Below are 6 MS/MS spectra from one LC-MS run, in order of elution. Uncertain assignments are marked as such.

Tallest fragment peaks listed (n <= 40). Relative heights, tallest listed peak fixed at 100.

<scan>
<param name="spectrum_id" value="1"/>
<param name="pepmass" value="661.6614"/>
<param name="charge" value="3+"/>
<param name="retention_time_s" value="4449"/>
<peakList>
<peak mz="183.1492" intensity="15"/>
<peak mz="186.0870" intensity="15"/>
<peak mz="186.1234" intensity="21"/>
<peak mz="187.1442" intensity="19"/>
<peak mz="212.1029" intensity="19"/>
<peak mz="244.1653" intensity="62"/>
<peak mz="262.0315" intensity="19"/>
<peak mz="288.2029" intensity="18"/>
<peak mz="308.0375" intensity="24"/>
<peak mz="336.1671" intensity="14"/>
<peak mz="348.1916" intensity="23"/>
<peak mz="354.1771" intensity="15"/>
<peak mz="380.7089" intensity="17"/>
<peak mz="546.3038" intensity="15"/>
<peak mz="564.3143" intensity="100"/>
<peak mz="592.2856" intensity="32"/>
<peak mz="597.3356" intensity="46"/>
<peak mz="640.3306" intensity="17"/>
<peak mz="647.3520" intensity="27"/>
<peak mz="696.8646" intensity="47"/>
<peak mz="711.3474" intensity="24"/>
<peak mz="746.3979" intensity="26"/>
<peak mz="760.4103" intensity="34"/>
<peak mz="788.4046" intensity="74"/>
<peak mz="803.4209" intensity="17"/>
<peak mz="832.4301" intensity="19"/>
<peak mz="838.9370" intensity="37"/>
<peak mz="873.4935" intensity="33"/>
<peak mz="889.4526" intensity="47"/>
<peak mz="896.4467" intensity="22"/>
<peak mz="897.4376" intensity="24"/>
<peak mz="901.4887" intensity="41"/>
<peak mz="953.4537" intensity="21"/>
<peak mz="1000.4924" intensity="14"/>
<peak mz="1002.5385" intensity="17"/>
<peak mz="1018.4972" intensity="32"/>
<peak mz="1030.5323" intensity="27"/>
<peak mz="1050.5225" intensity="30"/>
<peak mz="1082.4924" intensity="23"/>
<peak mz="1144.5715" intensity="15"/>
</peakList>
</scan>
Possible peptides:
1. SGYQRPVIEGGQM(+15.99)P(+15.99)IYR - 0.55
Measured neutral mass: 1981.962 Da
Assignments: 336.1671 b6-H2O++, 546.3038 y4-H2O+, 564.3143 y4+, 592.2856 b5+, 640.3306 prec-CH4SO+++, 647.3520 y5-CH4SO+, 711.3474 y5+, 760.4103 a7+, 788.4046 b7+, 832.4301 y7-CH4SO+, 873.4935 a8+, 889.4526 y8-CH4SO+, 901.4887 b8+, 953.4537 y8+, 1002.5385 a9+, 1018.4972 y9-CH4SO+, 1030.5323 b9+, 1082.4924 y9+, 1144.5715 b11+

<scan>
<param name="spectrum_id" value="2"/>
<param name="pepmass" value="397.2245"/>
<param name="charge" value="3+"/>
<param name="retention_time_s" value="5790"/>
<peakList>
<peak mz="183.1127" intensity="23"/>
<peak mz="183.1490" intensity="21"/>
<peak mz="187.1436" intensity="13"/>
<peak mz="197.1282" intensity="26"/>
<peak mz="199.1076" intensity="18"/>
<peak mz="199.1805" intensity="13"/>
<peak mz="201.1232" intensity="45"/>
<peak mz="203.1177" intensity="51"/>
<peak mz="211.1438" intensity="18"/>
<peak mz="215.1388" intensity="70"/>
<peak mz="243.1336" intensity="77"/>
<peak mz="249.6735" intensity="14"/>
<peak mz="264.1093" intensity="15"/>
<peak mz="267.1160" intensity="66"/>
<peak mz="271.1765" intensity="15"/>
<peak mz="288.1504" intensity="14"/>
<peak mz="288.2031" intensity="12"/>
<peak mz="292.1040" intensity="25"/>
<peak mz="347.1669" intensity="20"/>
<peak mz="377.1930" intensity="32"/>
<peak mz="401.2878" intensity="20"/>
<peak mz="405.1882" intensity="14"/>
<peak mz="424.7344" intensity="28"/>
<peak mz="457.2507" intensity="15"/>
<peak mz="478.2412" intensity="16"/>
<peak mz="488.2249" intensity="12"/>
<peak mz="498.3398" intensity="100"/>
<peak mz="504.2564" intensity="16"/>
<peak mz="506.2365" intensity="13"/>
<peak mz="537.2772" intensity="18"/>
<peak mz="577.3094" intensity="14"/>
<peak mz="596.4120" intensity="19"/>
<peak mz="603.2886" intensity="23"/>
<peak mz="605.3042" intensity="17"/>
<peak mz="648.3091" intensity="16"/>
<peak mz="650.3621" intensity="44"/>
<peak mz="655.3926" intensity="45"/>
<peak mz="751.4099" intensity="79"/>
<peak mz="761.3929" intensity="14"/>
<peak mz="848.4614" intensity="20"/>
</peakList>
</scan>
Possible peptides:
1. IEVPTLD(-18.01)GHVK - 0.80
Measured neutral mass: 1188.652 Da
Assignments: 215.1388 a2+, 243.1336 b2+, 292.1040 internal D(-18.01)GH, 405.1882 internal LD(-18.01)GH, 424.7344 y8++, 537.2772 y5+, 603.2886 internal PTLD(-18.01)GH, 650.3621 y6+, 751.4099 y7+, 848.4614 y8+

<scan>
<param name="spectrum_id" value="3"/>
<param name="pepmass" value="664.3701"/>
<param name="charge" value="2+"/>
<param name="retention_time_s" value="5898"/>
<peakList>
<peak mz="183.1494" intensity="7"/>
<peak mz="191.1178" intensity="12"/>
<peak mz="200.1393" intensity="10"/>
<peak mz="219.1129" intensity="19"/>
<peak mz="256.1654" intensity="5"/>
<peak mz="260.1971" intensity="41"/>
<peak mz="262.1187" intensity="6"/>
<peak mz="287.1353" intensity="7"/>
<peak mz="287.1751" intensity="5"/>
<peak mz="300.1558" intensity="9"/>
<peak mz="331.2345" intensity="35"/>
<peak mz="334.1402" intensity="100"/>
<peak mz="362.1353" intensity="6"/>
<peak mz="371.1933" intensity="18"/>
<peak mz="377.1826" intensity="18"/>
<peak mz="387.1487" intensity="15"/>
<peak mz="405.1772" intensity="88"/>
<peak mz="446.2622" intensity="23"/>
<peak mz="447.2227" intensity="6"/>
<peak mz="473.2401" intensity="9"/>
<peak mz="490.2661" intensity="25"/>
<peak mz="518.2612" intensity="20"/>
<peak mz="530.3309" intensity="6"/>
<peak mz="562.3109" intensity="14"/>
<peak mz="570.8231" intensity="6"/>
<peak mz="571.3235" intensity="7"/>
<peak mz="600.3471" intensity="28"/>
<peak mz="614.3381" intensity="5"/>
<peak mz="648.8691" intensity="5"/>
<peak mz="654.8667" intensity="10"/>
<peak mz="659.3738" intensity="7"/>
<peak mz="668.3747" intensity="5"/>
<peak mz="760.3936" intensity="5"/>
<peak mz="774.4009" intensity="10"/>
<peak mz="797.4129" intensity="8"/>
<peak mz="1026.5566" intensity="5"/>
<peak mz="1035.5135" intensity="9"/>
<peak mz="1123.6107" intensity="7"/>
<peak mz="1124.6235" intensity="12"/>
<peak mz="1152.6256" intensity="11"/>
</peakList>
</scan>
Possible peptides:
1. VSPLRDEILER isolated at M+1 - 0.90
Chemical formula: C57H99N17O19
Organism: Chlorobaculum tepidum
Measured neutral mass: 1326.726 Da (M+1 peak)
Assignments: 256.1654 a3+, 287.1353 y2-NH3+, 530.3309 y4+, 562.3109 y9-NH3++, 570.8231 y9++, 571.3235 y9++ isotope, 614.3381 y10++, 654.8667 prec-H2O++, 659.3738 y5+, 668.3747 b6+, 774.4009 y6+, 797.4129 b7+, 1026.5566 y8-NH3+, 1123.6107 y9-NH3+, 1124.6235 y9-NH3+ isotope, 1152.6256 b10+

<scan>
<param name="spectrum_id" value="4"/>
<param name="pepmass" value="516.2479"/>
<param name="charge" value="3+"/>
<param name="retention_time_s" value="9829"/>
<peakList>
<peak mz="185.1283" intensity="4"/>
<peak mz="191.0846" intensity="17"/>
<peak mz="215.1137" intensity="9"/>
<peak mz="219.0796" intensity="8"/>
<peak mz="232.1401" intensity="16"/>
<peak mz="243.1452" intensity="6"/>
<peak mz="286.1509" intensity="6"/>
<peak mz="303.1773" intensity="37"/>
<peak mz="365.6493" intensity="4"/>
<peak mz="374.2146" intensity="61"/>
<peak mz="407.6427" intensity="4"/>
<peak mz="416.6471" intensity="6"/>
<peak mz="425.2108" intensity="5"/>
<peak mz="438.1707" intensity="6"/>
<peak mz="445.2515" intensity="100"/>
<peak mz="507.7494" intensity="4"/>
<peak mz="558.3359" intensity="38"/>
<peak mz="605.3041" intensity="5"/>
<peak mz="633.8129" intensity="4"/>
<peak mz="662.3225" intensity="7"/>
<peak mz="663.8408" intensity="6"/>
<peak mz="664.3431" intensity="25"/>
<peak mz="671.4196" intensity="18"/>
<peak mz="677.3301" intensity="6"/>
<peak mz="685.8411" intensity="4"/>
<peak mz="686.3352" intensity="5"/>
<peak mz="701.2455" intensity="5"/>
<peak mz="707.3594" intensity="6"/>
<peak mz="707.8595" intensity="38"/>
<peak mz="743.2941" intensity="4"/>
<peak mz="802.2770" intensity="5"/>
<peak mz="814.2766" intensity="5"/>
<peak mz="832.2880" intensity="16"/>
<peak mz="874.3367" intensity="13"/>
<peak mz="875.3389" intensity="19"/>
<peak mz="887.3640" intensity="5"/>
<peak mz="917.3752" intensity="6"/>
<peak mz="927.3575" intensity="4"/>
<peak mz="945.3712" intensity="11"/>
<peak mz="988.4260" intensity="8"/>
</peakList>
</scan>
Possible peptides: no confident match
Measured neutral mass: 1545.722 Da

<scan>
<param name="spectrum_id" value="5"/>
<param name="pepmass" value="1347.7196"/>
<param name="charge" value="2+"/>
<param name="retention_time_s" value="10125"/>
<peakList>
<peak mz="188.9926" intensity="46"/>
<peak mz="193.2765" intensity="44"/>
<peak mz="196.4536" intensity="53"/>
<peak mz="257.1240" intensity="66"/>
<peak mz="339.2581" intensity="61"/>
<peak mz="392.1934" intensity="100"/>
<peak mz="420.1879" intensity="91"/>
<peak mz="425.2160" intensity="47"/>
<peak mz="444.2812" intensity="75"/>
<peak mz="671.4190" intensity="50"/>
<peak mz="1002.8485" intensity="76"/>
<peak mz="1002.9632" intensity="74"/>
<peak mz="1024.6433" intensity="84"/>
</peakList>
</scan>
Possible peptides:
1. AANYLSVGQIYLM(+15.99)DNPLLKEPLSK isolated at M+1 - 0.60
Measured neutral mass: 2693.425 Da (M+1 peak)
Assignments: 257.1240 b3+, 392.1934 a4+, 420.1879 b4+, 444.2812 y4+, 1024.6433 y9+

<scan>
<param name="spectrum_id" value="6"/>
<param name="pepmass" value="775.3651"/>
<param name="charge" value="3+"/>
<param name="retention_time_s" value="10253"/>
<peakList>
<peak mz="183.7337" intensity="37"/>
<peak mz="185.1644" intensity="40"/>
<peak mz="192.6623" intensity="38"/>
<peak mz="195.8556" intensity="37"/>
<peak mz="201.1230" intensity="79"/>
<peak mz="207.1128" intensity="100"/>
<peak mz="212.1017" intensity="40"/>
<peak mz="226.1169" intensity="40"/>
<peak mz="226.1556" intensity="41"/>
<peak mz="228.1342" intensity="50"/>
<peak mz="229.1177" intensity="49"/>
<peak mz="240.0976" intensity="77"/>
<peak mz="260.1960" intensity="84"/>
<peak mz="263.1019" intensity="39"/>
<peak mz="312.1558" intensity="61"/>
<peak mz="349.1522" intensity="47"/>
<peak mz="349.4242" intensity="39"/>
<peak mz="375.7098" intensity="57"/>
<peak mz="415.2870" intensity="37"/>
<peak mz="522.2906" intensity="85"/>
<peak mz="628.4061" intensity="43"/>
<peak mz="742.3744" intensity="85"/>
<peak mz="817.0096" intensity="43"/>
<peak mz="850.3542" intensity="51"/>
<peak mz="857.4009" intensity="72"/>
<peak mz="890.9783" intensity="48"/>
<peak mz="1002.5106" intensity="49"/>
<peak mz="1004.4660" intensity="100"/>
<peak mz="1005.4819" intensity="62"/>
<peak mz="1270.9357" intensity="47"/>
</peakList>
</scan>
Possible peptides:
1. FSQEAETGLVEQFDGYFDLK isolated at M+1 - 0.90
Chemical formula: C106H151N23O36
Organism: Chlorobaculum tepidum
Measured neutral mass: 2323.073 Da (M+1 peak)
Assignments: 207.1128 a2+, 260.1960 y2+, 522.2906 y4+, 742.3744 y6+, 850.3542 b8+, 857.4009 y7+, 1004.4660 y8+

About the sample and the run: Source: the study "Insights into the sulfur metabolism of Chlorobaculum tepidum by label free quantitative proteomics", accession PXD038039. The sample was sourced from Chlorobaculum tepidum TLS. Label-free proteomics of the green sulfur bacterium Chlorobaculum tepidum at different metabolic states: sulfur production (10 h), start (20 h) and end (40 h) of sulfur consumption after incubation. Whole cell lysates and purified extracellular sulfur globules were analysed. Sample details: material: whole cell lysate; time: 40 hours post incubation. The peptides come from proteins digested with trypsin. The technique used to fragment the peptides was HCD.